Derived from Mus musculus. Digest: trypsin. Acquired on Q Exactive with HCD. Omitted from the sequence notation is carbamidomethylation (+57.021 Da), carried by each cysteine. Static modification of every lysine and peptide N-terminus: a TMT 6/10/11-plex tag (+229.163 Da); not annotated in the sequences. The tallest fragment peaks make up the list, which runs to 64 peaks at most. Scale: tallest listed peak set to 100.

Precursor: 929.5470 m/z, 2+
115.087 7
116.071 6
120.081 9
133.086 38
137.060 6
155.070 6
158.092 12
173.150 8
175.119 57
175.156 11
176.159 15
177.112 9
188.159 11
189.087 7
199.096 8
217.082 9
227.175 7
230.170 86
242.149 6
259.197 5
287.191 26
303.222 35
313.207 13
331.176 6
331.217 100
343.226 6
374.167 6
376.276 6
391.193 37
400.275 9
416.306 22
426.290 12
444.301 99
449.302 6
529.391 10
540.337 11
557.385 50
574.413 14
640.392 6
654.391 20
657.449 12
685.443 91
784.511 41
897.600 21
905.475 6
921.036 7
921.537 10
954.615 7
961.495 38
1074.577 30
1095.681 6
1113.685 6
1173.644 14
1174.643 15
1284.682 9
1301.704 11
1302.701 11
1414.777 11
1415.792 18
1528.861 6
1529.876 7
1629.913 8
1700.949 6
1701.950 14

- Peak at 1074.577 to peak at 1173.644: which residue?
  With a residue mass of 99.068, valine (V) matches the gap of 99.067.

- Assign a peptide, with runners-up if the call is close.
  #1 TLLQVLGGTLLESER (very high)

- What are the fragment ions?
  y1-NH3 (158.09); y1 (175.12); internal ES-CO (189.09); internal ES (217.08); internal LL (227.18); cleaved tag (230.17); internal LQ (242.15); a1 (303.22); b1 (331.22); y3-NH3 (374.17); y3 (391.19); a2 (416.31); b2-H2O (426.29); b2 (444.30); a3 (529.39); b3 (557.39); a4 (657.45); b4 (685.44); b5 (784.51); b6 (897.60); precursor-NH3++ (921.04); precursor-NH3++ isotope (921.54); b7 (954.62); y9 (961.50); y10 (1074.58); y11 (1173.64); y11 isotope (1174.64); y12-NH3 (1284.68); y12 (1301.70); y12 isotope (1302.70); y13 (1414.78); y13 isotope (1415.79)

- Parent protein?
  Nucleolar protein 9 (Nop9, Q8BMC4), residues 209 to 223.

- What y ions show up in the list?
  y1, y3, y9, y10, y11, y12 and y13.

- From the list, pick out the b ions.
  b1, b2, b3, b4, b5, b6 and b7.